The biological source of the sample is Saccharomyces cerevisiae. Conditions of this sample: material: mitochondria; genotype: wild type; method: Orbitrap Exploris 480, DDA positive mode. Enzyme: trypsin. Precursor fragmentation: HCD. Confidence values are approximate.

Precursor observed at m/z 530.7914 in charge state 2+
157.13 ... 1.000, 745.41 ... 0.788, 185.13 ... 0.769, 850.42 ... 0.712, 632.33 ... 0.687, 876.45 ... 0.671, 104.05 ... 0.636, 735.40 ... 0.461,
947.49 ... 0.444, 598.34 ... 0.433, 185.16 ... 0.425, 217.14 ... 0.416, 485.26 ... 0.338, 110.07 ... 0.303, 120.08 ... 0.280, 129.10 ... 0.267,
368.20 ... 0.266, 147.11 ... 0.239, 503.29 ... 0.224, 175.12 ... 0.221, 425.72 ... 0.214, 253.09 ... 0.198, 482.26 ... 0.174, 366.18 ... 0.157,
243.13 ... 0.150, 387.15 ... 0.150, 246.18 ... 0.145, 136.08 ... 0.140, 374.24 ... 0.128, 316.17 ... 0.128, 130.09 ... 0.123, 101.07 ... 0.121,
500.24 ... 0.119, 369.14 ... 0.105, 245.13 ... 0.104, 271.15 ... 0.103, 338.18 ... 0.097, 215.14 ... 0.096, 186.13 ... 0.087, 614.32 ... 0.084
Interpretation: LAMLEEQVK
ID confidence: 99%
PTMs: none; Chemical formula: C46H81N11O15S; Calculated monoisotopic mass: 1059.5634 Da; Precursor mass error: +4.5 ppm; Matched intensity: 60%; Cleavages seen: 7 of 8; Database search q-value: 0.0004; Protein match: Flavohemoprotein (YHB1, P39676); Protein's organism: Saccharomyces cerevisiae; Precursor neutral mass: 1059.568 Da; Cleavage: one end was not made by the enzyme
Fragment assignments: 101.07: immonium Q, 104.05: immonium M, 129.10: y1-H2O, 130.09: y1-NH3, 147.11: y1, 157.13: a2, 185.13: b2, 215.14: internal LE-CO, 217.14: internal ML-CO, 243.13: internal LE, 245.13: internal ML, 246.18: y2, 316.17: b3, 369.14: internal EEQ-H2O, 374.24: y3, 387.15: internal EEQ, 500.24: internal LEEQ, 614.32: y5-H2O, 632.33: y5, 745.41: y6, 876.45: y7, 947.49: y8